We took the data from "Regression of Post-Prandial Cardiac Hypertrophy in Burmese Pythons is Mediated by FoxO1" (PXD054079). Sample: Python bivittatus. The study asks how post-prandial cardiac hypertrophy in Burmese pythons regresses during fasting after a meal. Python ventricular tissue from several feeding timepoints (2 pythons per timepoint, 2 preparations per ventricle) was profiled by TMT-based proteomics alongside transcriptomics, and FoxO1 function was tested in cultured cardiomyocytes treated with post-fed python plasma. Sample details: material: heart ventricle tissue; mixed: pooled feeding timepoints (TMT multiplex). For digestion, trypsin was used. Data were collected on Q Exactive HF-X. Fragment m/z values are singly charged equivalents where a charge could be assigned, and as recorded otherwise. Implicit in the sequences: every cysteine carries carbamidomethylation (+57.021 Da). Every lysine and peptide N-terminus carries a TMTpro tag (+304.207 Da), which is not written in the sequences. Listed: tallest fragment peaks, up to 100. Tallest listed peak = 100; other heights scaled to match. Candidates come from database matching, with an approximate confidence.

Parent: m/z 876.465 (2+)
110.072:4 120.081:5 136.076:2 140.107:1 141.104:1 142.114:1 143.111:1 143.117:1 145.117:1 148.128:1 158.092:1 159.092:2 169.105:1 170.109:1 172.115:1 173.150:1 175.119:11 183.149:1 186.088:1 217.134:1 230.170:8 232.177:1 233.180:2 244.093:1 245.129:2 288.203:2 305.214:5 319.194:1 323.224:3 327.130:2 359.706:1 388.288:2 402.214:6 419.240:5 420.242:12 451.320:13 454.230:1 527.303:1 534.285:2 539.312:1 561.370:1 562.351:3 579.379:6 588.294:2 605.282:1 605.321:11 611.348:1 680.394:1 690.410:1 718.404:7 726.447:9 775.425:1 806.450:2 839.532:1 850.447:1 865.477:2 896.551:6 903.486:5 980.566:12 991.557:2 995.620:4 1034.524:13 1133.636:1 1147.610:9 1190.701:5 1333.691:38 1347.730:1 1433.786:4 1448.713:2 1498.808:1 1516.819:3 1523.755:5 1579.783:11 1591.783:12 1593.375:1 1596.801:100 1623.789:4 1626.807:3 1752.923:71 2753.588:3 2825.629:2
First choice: DGGAIGQMLWPFR (very high)
Explained intensity: 28%; Backbone bonds with an ion: 10 of 12; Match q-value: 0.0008; From protein: Epimerase family protein SDR39U1 (SDR39U1, A0A9F2R8B3); Location: 164-176; Protein's organism: Python bivittatus; Neutral mass: 1750.915 Da; Order taken from the database: P11-F12
Assignments: b10 = 1333.691, b8 = 1034.524, b1 = 420.242, b4 = 605.321, y1 = 175.119, b9 = 1147.610, b5 = 718.404, y3-NH3 = 402.214, Imm-F = 120.081, b7 = 903.486, y3 = 419.240, tag ion = 305.214, Imm-W = 159.092, y4-NH3 = 588.294, b3 = 534.285, a5 = 690.410, b6 = 775.425, y1-NH3 = 158.092, internal-GGA = 186.088